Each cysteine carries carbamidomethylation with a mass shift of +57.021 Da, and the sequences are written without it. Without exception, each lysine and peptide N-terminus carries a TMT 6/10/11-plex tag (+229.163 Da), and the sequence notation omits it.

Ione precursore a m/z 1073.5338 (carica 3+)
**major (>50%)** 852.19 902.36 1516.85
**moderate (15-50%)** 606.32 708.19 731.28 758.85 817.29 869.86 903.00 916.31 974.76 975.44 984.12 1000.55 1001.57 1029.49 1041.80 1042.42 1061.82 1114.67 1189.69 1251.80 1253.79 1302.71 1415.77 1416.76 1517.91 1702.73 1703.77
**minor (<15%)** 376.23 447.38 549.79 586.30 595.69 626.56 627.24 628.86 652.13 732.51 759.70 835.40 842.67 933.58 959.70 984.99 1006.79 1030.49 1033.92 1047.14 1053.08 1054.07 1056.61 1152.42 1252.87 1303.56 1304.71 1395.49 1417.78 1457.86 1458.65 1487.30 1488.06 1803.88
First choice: DANTDAVLCILTPQDM[+15.9949]TNPTATAEAIAR, 0.90
Molecular formula: C131[13C]4H225N36[15N]O49S2 | Precursor mass error: -0.1 ppm | Explained intensity: 52% | Cleavages seen: 12 of 27 | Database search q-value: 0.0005 | From protein: Acetyl-CoA synthetase (PAPYR_1269, A0ABQ8UX06) | Position in protein: 503-530 | Taxon: Paratrimastix pyriformis | Residues whose order the peaks leave open: D1-A6, P13-T17, P19-A21, T22-E24, A25-I26, A27-R28
Peak assignments: y16²⁺ at 852.19; b12 at 1516.85; y17²⁺ at 902.36; b11 at 1415.77; b7 at 916.31; b11 13C at 1416.76; y16 at 1702.73; b12 13C at 1517.91; y10 at 1000.55; b12²⁺ at 758.85; b8 at 1029.49; y16 13C at 1703.77; b6 at 817.29; y7 at 731.28; b10 at 1302.71; y10 13C at 1001.57; y11 at 1114.67; b9 at 1189.69; y17 at 1803.88; b8 13C at 1030.49; b26²⁺ at 1487.30; y21²⁺ at 1152.42; b24²⁺ at 1395.49; b10 13C at 1303.56; b17²⁺ at 1053.08

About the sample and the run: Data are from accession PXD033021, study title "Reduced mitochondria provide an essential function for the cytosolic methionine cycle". Taxon: Paratrimastix pyriformis. Conditions of this sample: material: cells; tmt channels: differential centrifugation subcellular fractions (LOPIT). Protein cleavage by trypsin. Instrument: Orbitrap Fusion; fragmentation: CID. MS2 resolution: low (0.5 m/z tolerance).